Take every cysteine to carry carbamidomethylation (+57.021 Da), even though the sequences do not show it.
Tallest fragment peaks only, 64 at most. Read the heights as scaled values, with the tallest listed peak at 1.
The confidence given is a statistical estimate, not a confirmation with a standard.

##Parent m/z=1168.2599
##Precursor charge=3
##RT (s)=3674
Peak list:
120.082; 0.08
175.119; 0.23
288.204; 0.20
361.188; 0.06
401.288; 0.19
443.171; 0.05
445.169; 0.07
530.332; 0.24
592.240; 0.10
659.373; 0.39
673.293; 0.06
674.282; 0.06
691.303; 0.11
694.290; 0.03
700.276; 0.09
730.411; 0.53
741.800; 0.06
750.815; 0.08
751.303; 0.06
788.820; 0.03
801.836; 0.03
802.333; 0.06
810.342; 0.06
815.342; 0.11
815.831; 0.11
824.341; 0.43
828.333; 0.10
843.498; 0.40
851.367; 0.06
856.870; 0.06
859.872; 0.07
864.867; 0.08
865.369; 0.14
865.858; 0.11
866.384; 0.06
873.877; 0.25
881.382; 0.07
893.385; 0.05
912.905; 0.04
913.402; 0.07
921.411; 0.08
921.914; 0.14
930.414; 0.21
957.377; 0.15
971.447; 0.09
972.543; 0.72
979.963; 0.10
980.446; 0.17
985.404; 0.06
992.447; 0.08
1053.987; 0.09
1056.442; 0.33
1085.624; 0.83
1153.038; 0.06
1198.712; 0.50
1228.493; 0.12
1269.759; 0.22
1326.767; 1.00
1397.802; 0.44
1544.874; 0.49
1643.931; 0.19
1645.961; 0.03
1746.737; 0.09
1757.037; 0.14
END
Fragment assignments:
| m/z | ion |
|---|---|
| 1326.767 | y12 |
| 1085.624 | y9 |
| 972.543 | y8 |
| 730.411 | y6 |
| 1198.712 | y10 |
| 1544.874 | y14 |
| 1397.802 | y13 |
| 824.341 | b15++ |
| 843.498 | y7 |
| 659.373 | y5 |
| 1056.442 | b9 |
| 873.877 | b16++ |
| 530.332 | y4 |
| 175.119 | y1 |
| 1269.759 | y11 |
| 930.414 | b17++ |
| 288.204 | y2 |
| 1643.931 | y15 |
| 401.288 | y3 |
| 957.377 | b8 |
| 921.914 | b17-NH3++ |
| 865.369 | b16-NH3++ |
| 1757.037 | y16 |
| 1228.493 | b11 |
| 815.831 | b15-NH3++ |
| 815.342 | b15-H2O++ |
| 979.963 | b18++ |
| 828.333 | b7 |
| 1746.737 | b16 |
| 971.447 | b18-NH3++ |
| 700.276 | b6 |
| 750.815 | b14++ |
| 120.082 | imm F |
| 921.411 | b17-H2O++ |
| 864.867 | b16-H2O++ |
| 992.447 | b9-CH4SO |
| 1153.038 | b22++ |
| 741.800 | b14-H2O++ |
| 361.188 | int(NFV) |
| 443.171 | b4 |
Best hit: ASHM[Oxidation]QEQEVGDGTNFVLVFAGALLELAEELLR (0.99)
Molecular formula: C154H244N40O51S; Calculated mass: 3501.7450 Da; Error: +3.7 ppm; Share of listed intensity explained: 86%; Protein match: T-complex protein 1 subunit theta (CCT8, P50990); Protein positions: 89-120; Precursor neutral mass: 3501.758 Da; Residues the ladder does not order: A1-M4, Q5-E6, G10-D11, G12-N14

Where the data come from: Organism of origin: Homo sapiens. Tandem mass spectra were obtained by HCD.